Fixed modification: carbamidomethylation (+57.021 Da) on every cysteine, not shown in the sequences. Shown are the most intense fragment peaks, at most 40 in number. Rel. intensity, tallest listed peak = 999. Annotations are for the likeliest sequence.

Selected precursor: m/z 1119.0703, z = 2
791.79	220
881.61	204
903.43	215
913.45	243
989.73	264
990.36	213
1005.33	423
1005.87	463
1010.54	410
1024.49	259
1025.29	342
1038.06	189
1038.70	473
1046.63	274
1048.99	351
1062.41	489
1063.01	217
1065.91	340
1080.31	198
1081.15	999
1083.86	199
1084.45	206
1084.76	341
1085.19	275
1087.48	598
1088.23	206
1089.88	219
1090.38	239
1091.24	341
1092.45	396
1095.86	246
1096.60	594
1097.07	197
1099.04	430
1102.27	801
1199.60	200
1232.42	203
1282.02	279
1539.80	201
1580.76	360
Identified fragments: 1038.70: y9, 1580.76: y14, 1084.76: b11, 1199.60: b12, 881.61: b9-NH3
Call: VGSAVKDLKEGDEVYANVSEK
ID confidence: 0.55
Next best: something else, 0.45
Neutral mass: 2236.126 Da

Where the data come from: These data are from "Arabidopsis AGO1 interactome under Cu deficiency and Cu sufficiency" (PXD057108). The sample was obtained from Arabidopsis thaliana. The sample: strain: Col-0; material: seedlings; time: 12 days growth; extract: Strep-Tactin affinity purification of TST-AGO1 complexes. enzyme=trypsin. Which instrument and fragmentation? Orbitrap Fusion and CID. Fragment m/z values are accurate only to about 0.5.